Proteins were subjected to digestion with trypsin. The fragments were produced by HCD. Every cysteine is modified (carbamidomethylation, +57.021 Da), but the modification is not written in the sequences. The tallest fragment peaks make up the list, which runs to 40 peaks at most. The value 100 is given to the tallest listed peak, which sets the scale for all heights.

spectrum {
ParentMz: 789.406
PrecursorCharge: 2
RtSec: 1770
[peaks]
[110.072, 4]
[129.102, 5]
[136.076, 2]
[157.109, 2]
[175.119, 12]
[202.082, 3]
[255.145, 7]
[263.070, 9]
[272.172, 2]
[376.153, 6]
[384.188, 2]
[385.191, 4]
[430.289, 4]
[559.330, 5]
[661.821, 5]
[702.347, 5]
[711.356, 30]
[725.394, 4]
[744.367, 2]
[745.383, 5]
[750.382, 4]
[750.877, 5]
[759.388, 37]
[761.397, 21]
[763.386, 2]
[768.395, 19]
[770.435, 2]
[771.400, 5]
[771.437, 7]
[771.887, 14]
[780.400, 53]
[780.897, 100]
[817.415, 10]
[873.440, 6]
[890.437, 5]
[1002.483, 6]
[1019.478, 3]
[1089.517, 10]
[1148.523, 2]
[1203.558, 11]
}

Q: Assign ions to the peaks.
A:
175.119  y1
430.289  y3
559.330  y4
817.415  y6
661.821  y11²⁺
711.356  y12²⁺
761.397  b7
890.437  b8
1019.478  b9
1148.523  b10
702.347  b12²⁺
157.109  y1-H2O
744.367  b7-NH3
780.400  parent-H2O²⁺
780.897  parent-NH3²⁺

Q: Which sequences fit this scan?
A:
* RVSFGVDEEERVR, 99%
Probably mixed in: M[Oxidation]DLNSEQAEQLER (2+, m/z 789.86): b2 263.070, b3 376.153, y6 745.383, y7 873.440, y8 1002.483, y9 1089.517, y10 1203.558